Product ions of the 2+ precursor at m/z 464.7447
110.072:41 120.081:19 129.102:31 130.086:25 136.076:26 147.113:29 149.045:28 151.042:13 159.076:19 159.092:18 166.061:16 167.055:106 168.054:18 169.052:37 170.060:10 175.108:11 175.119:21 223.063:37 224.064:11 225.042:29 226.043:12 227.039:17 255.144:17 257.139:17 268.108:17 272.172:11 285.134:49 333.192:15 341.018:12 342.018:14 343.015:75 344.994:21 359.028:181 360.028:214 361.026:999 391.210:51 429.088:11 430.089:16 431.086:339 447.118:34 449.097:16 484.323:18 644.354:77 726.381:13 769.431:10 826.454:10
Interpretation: FHC[Carbamidomethyl]IVPR (good, 85%)
PTMs: carbamidomethylation on C3
Calculated mass: 927.4749 Da
Mass error: -0.0 ppm
Share of listed intensity explained: 11%
Backbone bonds with an ion: 5 of 6
Species: Phaffia rhodozyma
Stretches of unproven order: I4-V5
Fragment annotation:
  644.354 y(5)
  391.210 y(6)^2+
  285.134 b(2)
  110.072 imm. H
  175.119 y(1)
  120.081 imm. F
  484.323 y(4)
  257.139 a(2)
  255.144 y(2)-NH3
  272.172 y(2)

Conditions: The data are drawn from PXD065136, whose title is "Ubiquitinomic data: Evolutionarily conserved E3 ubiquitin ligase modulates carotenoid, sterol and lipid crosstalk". In terms of species, the sample is from Phaffia rhodozyma. Conditions of this sample: strain: CBS 6938; material: cells; time: 12 h culture; extract: K-ε-GG ubiquitin remnant peptide enrichment. Proteolysis was carried out with trypsin. Spectra were recorded on Q Exactive HF-X using HCD fragmentation.